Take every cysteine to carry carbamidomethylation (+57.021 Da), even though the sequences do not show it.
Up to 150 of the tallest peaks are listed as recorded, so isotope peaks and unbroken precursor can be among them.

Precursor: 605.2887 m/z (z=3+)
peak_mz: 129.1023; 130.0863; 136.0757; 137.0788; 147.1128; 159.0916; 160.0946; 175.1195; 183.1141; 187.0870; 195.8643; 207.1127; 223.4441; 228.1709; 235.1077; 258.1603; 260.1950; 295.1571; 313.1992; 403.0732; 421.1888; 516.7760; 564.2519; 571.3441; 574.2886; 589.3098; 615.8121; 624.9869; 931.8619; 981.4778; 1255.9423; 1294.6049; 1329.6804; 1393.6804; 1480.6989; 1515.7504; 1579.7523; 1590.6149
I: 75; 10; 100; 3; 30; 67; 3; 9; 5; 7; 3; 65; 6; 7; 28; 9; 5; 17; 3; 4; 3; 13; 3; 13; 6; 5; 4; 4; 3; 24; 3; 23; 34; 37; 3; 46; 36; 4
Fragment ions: 136.0757 imm(Y), 137.0788 imm(Y)+i, 159.0916 imm(W), 160.0946 imm(W)+i, 175.1195 y1, 207.1127 a2, 235.1077 b2, 295.1571 y4^2, 421.1888 b3, 516.7760 y8^2, 574.2886 y9^2, 589.3098 y4, 1294.6049 y10, 1329.6804 y11-64, 1393.6804 y11, 1515.7504 y12-64, 1579.7523 y12
Plausible peptides:
1. YAWVM(+15.99)DSIKDERER, confident, 99%
Mods: oxidation on M5 | Error: -1.2 ppm | Intensity explained: 69% | Bonds covered: 7 of 13 | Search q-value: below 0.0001 | Protein match: Elongation factor 1-alpha (ef1a, A0A060HQ54) | Species: Nitrososphaera viennensis | Precursor neutral mass: 1812.844 Da | Order not shown by the fragments: Y1-A2, S7-D10, E11-E13

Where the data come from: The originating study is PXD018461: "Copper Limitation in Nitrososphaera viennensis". The sample is from Nitrososphaera viennensis EN76. Conditions of this sample: strain: EN76; material: cells; treatment: copper limitation (TETA chelator); time: 13 days; extract: TRIzol protein extract. Enzyme: trypsin. Analysis was carried out on Q Exactive Plus. The software merged each recognised isotope cluster into one peak at charge 1.